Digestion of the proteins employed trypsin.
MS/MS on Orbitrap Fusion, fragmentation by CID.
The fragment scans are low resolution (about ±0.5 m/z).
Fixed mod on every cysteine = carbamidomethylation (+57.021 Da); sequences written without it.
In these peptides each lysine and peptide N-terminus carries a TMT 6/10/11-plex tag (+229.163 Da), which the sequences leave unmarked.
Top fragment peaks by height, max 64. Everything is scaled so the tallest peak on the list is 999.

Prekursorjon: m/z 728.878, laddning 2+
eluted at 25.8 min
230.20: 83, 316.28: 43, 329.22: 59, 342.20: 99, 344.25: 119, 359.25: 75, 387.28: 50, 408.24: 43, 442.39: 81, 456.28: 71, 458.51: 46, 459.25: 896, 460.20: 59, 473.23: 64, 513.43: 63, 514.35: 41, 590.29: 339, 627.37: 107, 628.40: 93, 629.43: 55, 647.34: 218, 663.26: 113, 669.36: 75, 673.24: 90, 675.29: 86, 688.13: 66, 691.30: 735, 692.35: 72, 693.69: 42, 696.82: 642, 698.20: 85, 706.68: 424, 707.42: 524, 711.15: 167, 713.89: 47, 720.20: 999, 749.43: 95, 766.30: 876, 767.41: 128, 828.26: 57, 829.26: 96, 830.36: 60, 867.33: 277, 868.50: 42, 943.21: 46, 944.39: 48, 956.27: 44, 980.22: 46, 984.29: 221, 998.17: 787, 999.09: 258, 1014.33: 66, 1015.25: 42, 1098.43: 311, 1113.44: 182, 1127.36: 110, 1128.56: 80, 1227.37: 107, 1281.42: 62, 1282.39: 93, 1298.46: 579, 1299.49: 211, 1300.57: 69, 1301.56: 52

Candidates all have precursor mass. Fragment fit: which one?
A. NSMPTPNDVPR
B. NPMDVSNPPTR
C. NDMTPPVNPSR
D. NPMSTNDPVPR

Candidate C, NDMTPPVNPSR. Ion matches (b and y): 4 for A, 3 for B, 14 for C and 3 for D.

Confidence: 99%
Matched peaks: 316.28 a(1), 342.20 y(3)-NH3, 344.25 b(1), 359.25 y(3), 459.25 b(2), 460.20 b(2)+i, 473.23 y(4), 590.29 b(3), 663.26 a(4), 669.36 y(6), 673.24 b(4)-H2O, 691.30 b(4), 692.35 b(4)+i, 720.20 prec-H2O(2+), 749.43 y(7)-NH3, 766.30 y(7), 767.41 y(7)+i, 867.33 y(8), 868.50 y(8)+i, 984.29 b(7), 998.17 y(9), 999.09 y(9)+i, 1098.43 b(8), 1113.44 y(10), 1282.39 b(10)